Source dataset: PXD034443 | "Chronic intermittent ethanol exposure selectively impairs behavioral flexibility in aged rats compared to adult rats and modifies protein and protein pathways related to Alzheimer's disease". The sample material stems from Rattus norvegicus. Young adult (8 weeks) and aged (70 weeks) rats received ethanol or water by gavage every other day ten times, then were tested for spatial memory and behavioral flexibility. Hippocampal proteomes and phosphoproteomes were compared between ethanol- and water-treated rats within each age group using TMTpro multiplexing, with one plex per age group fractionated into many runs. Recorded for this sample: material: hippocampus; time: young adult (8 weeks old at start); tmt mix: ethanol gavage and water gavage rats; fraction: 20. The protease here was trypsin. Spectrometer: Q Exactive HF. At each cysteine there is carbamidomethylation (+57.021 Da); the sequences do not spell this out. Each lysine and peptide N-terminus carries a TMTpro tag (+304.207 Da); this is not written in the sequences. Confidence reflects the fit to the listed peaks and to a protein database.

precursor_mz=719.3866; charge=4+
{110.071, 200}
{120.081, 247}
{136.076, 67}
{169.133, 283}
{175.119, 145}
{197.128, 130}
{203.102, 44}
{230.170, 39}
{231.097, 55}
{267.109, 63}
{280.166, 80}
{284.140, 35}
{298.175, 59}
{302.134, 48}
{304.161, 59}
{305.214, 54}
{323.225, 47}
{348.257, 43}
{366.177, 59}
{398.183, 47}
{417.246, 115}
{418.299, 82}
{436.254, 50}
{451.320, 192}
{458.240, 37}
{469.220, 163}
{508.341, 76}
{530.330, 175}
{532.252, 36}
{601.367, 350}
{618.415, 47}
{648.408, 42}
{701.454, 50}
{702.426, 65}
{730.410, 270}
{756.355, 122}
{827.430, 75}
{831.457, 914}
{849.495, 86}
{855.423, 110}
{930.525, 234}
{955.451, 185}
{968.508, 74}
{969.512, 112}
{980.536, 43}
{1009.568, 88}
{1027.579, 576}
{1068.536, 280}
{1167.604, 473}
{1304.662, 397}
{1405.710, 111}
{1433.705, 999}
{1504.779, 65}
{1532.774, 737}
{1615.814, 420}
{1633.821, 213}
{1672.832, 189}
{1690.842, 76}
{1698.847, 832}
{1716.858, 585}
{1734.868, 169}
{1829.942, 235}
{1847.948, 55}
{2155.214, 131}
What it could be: {"MQEDFLVHEVTTLPVTEALIER": "99%"}
Molecular formula: C122[13C]7H209N29[15N]2O40S | Error: +0.1 ppm | Explained intensity: 76% | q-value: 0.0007 | Source protein: TBC1 domain family, member 10b (Predicted) (Tbc1d10b, A6I9M3) | Location: 574-595 | Protein's organism: Rattus norvegicus | Precursor neutral mass: 2873.517 Da | Stretches of unproven order: Q2-F5
Peaks accounted for:
110.07 Imm-H
120.08 Imm-F
169.13 int PV-CO
175.12 y1
197.13 int PV
203.10 int TT
231.10 int TE
267.11 int HE
280.17 int PVT-H2O
298.18 int PVT
302.13 int TEA
304.16 y2
305.21 tag ion
366.18 int VHE
417.25 y3
436.25 b1
530.33 y4
601.37 y5
730.41 y6
831.46 y7
930.53 y8
955.45 b5
1009.57 y9-H2O
1027.58 y9
1068.54 b6
1167.60 b7
1304.66 b8
1405.71 a9
1433.71 b9
1504.78 a10
1532.77 b10
1615.81 b11-H2O
1633.82 b11
1716.86 b12-H2O
1734.87 b12
1829.94 b13-H2O
1847.95 b13